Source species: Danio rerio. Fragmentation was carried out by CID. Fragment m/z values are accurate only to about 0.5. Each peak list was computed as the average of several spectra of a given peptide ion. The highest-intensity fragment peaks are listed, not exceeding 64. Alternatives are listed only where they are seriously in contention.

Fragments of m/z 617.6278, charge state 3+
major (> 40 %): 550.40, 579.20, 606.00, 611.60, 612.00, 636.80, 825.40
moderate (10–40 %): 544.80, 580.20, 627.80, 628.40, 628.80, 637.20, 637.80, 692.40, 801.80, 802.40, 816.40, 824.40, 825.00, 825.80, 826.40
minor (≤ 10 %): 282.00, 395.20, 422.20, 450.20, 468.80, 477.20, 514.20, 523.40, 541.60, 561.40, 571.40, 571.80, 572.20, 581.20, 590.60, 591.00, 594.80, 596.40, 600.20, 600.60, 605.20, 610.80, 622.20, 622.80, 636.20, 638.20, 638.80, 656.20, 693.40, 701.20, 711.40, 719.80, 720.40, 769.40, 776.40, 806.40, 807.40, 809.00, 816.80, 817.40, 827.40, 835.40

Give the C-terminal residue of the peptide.
Residue: lysine (K).

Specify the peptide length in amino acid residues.
The peptide has 16 residues.

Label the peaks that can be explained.
450.20 y4, 579.20 y5, 692.40 y6, 806.40 y7, 477.20 y8++, 606.00 y10++, 719.80 y12++, 776.40 y13++, 825.40 y14++, 550.40 y14+++, 769.40 b7, 523.40 b9++, 636.80 b11++, 802.40 b14++, 627.80 b11-H2O++, 612.00 parent-H2O+++, 693.40 y6 13C, 807.40 y7 13C

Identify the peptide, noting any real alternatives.
1. DSPLKVEEM[Oxidation]NLEDSTK, 99%

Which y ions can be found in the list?
y4, y5, y6, y7, y8, y10, y12, y13 and y14.

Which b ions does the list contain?
b7, b9, b11 and b14.

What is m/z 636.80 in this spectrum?
m/z: 636.80 | Ion: b11++ | Description: the first 11 residues (DSPLKVEEMNL), charge 2+